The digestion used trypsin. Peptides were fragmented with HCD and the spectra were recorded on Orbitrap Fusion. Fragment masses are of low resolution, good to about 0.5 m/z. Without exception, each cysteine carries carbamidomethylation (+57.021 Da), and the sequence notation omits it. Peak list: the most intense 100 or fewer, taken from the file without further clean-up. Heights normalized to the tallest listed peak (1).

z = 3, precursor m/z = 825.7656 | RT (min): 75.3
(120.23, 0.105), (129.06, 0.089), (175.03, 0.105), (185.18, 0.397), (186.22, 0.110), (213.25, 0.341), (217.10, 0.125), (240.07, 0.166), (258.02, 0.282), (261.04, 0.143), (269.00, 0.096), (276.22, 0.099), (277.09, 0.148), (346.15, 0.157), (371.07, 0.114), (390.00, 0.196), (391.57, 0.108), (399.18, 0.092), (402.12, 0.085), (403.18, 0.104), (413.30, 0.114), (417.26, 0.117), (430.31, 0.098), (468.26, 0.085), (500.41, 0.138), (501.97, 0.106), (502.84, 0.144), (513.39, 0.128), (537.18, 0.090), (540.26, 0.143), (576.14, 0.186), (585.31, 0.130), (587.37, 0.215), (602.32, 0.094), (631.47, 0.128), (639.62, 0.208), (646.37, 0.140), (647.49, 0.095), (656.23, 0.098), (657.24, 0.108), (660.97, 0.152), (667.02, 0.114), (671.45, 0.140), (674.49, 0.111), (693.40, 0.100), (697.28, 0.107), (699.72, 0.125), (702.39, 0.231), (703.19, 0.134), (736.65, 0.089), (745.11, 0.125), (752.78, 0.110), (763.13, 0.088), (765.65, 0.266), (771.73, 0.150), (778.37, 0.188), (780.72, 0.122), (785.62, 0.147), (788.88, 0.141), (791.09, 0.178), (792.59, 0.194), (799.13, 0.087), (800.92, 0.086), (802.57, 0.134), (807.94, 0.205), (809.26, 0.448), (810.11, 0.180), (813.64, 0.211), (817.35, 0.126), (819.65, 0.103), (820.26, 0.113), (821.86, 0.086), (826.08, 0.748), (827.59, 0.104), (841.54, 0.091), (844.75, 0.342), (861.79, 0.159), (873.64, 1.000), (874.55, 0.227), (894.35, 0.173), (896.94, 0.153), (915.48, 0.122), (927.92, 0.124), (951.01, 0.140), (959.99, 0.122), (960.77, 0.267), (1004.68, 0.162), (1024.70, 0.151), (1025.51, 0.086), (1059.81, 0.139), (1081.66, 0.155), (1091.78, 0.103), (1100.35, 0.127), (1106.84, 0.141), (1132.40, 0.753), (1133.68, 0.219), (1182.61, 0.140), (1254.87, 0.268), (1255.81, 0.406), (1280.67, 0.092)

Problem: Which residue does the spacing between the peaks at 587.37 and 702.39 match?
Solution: The interval measures 115.02 and matches aspartate (D), residue mass 115.03.

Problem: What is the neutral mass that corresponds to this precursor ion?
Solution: Result 2474.275 Da; calc: (m/z − 1.00728) × 3.

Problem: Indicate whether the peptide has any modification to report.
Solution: Yes, the peptide has oxidation on M10.

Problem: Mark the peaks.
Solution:
mz,ion
175.03,y1
185.18,a2
213.25,b2
403.18,y3
587.37,y5
702.39,y6
703.19,y6 M+1
765.65,y14^2
809.26,y15^2
844.75,y16^2
894.35,y17^2
1132.40,y21^2
1254.87,y12

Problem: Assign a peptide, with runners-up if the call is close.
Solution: LVSEEMVASM(ox)KPGSVLVDLAVER
Confidence in the match: good

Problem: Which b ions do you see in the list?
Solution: b2.

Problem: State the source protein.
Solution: NAD(P) transhydrogenase subunit alpha part 1 (BK022_05945, A0A1S1P313), residues 270 to 292; it is shared, with other genes numbering 1.

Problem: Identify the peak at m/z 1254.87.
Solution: The ion y12 accounts for m/z 1254.87: the last 12 residues (PGSVLVDLAVER), charge 1+.

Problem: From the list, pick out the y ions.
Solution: y1, y3, y5, y6, y12, y14, y15, y16, y17 and y21.